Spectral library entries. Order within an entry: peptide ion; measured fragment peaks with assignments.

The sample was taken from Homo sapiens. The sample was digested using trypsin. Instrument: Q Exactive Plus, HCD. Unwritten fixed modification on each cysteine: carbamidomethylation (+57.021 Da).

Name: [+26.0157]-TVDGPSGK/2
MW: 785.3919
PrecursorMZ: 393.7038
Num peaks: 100
56.050 12
58.066 2
60.045 5 immonium S
60.056 2
66.281 6
70.066 100 immonium P
70.069 1
72.082 28 immonium V
74.061 8 immonium T
84.040 1
84.045 27
84.081 87 immonium K-NH3
85.065 1
86.060 1
86.097 22
87.056 2
87.080 1
88.040 2 immonium D
98.097 7
100.076 5 a1
101.071 3
101.108 8 immonium K
102.055 5
102.092 2
110.072 9
112.087 3
112.112 2
113.071 1
116.071 2
120.081 2
127.087 7
128.107 1
129.093 2
129.102 54 y1-H2O
130.086 10 y1-NH3
131.081 5
136.076 4
141.102 14
143.118 2
147.077 2
147.113 20 y1
155.082 2
155.118 20
158.092 1
159.076 1
169.097 9
173.129 4
175.119 18
183.112 6
185.092 1
185.129 2
186.123 2 y2-H2O
187.108 5 y2-NH3
199.144 47 a2
201.123 1
204.135 7 y2
215.103 6
226.155 9
227.139 8 b2
230.113 2
244.141 1
244.166 31
291.165 1 y3
301.150 10
313.186 2
330.170 2 y7++
340.536 3
340.872 2
343.178 3
357.250 1
370.206 1 y4-H2O
384.738 7
386.899 1
388.218 5 y4
399.190 1 b4
409.227 2
412.217 3
414.232 3
426.248 7
428.288 2
429.244 3
445.240 18 y5
454.285 2
474.299 2
483.273 2
484.269 4
504.308 1
504.810 14
510.307 1
524.318 2
531.323 1
539.321 2
540.328 11
542.255 4 y6-H2O
542.330 6
556.345 2
560.267 33 y6
614.352 1
657.392 9
659.331 6 y7
Estimated probability: 0.85